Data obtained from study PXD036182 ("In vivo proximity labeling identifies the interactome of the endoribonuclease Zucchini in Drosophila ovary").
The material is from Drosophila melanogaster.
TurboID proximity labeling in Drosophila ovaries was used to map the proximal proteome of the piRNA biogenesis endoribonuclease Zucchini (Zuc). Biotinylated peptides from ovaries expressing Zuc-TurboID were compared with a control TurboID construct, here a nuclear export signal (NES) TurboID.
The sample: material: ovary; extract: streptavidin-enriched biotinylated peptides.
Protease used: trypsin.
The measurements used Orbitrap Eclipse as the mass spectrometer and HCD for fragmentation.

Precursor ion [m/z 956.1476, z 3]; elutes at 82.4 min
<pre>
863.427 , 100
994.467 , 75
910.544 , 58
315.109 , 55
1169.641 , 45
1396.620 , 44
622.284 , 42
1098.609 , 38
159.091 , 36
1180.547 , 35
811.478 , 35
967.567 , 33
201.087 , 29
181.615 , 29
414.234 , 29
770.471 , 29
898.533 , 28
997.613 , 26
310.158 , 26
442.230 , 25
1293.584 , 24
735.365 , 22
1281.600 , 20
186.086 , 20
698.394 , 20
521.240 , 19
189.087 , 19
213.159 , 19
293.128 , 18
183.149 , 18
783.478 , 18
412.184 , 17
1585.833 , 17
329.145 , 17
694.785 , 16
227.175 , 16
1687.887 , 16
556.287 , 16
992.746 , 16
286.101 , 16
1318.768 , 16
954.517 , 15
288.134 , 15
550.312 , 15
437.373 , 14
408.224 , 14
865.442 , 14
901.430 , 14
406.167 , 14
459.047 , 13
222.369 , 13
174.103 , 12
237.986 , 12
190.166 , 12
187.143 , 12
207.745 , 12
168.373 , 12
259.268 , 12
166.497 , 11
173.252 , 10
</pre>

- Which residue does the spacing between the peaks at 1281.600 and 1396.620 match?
  Difference 115.020, in line with aspartate (D) (residue mass 115.027).

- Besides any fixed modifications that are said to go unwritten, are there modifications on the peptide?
  No, none to report.

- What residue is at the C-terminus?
  K (lysine).

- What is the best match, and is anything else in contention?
  1) VLNRSQIVGMASTLDTWMGAITNMEK, confident, 99%

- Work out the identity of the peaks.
  Imm-W at 159.091, ST internal at 189.087, b2 at 213.159, TW internal at 288.134, y4 at 521.240, y5 at 622.284, b6 at 698.394, y6 at 735.365, a7 at 783.478, b7 at 811.478, y8 at 863.427, b8 at 910.544, b9 at 967.567, y9 at 994.467, b10 at 1098.609, b11 at 1169.641, y10 at 1180.547, y11 at 1281.600, y12 at 1396.620, b15 at 1585.833

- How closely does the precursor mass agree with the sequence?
  The m/z should be 956.1468 in theory, so the error is +0.8 ppm.

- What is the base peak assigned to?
  m/z 863.427 represents y8, namely the last 8 residues (GAITNMEK), charge 1+.

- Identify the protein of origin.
  26S proteasome non-ATPase regulatory subunit 13 (Rpn9, Q7KMP8), residues 345 to 370; number of other genes with the same peptide: 1.

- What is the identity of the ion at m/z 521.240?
  Peak at m/z 521.240, assigned y4: the last 4 residues (NMEK), charge 1+.